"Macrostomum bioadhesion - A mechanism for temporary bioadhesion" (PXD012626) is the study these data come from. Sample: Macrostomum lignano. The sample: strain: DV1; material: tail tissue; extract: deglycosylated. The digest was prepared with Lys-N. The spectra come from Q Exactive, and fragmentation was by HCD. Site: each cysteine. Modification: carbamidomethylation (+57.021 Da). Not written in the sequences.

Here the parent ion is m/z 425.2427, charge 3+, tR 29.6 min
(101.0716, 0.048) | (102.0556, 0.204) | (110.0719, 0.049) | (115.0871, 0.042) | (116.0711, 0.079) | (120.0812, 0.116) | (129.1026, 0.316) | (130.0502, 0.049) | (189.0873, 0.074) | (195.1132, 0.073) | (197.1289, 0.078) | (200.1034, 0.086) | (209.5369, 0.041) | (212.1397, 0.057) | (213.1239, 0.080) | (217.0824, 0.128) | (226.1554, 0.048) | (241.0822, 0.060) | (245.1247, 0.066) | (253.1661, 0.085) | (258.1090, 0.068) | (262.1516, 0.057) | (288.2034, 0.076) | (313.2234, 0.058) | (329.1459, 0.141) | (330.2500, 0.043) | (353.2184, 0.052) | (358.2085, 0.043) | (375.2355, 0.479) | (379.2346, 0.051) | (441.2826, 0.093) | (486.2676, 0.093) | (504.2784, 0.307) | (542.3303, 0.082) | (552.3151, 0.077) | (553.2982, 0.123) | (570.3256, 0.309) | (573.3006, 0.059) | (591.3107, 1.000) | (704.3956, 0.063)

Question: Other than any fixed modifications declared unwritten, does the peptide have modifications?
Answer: No modification to report.

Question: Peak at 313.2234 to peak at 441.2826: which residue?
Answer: Difference 128.0592, in line with glutamine (Q) (residue mass 128.0586).

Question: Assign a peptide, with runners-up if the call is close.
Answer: KLAQEISELRS (99%)

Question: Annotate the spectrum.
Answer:
101.0716 imm. Q
102.0556 imm. E
189.0873 SE-CO internal
200.1034 AQ internal
212.1397 b4-H2O²⁺
217.0824 SE internal
245.1247 y2-NH3
258.1090 QE internal
262.1516 y2
313.2234 b3
329.1459 AQE internal
358.2085 y3-NH3
375.2355 y3
441.2826 b4
486.2676 y4-H2O
504.2784 y4
542.3303 a5
552.3151 b5-H2O
553.2982 b5-NH3
570.3256 b5
591.3107 y5
704.3956 y6

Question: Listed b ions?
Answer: b3, b4 and b5.

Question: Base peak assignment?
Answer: m/z 591.3107 represents y5, namely the last 5 residues (SELRS), charge 1+.

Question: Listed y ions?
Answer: y2, y3, y4, y5 and y6.